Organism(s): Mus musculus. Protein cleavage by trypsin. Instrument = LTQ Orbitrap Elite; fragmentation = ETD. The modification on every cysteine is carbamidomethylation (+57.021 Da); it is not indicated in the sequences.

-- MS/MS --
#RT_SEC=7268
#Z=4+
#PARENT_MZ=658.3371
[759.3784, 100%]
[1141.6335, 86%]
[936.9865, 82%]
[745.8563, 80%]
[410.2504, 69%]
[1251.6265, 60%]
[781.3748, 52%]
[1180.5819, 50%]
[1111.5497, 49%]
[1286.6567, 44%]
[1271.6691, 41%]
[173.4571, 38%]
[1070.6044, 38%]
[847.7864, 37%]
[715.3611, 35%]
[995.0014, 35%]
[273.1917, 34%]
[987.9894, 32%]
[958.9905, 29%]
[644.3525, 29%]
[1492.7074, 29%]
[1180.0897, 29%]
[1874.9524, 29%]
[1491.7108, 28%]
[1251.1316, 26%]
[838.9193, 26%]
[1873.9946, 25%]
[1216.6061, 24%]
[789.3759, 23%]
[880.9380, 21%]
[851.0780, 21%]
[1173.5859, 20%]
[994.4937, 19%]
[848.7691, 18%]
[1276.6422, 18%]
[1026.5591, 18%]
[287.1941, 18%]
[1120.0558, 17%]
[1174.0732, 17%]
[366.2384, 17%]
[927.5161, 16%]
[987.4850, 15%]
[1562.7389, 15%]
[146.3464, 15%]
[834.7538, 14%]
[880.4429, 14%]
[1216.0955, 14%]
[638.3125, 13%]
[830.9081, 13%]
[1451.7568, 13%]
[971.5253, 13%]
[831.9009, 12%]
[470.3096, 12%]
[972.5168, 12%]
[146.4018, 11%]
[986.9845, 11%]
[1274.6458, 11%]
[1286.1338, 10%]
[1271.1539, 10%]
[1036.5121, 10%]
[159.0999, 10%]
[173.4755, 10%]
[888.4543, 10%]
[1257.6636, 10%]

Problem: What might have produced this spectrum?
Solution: IAAHSFDLVVADPPYLSEECLRK (prob. 99%)

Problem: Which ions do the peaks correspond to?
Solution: 759.3784 -> c7 | 1141.6335 -> c11 | 936.9865 -> z16++ | 745.8563 -> z12++ | 410.2504 -> c4 | 1251.6265 -> c22++ iso1 | 781.3748 -> z13++ | 1111.5497 -> z19++ | 1070.6044 -> c10 | 995.0014 -> z17++ iso1 | 273.1917 -> c3 | 644.3525 -> c6 | 1492.7074 -> z12+H iso1 | 1491.7108 -> z12+H | 1251.1316 -> c22++ | 880.9380 -> z15++ iso1 | 994.4937 -> z17++ | 287.1941 -> z2 | 880.4429 -> z15++ | 830.9081 -> z14++ | 971.5253 -> c9 | 1036.5121 -> c19++

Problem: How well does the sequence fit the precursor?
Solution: We calculate m/z 658.3375, so the error is -0.7 ppm.